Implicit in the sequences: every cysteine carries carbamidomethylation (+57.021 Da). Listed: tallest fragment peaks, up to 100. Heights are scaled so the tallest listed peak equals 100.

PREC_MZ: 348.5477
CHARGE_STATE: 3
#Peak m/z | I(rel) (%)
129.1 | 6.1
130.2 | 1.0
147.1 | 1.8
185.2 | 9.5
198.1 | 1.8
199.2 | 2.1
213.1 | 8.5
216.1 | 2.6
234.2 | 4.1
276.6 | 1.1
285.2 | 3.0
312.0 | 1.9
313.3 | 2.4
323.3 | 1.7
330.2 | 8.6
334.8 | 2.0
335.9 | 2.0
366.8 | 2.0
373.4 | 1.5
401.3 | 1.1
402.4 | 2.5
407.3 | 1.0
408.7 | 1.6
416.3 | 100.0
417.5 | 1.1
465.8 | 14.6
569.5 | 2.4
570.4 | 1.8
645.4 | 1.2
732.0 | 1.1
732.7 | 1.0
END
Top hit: LVVSLCKPK, 98%
Formula: C47H86N12O12S
Monoisotopic mass: 1042.6209 Da
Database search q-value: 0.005
Residues the ladder does not order: S4-K9
Identified fragments:
y1-18	129.1
a2	185.2
b2	213.1
y6^2	366.8
y7^2	416.3
y8^2	465.8

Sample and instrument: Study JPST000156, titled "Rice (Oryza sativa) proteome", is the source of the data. The sample analysed here came from Oryza sativa. The proteins were cleaved with trypsin. Instrument used: LTQ Orbitrap. Low-resolution MS/MS; allow 0.5 m/z on fragment masses.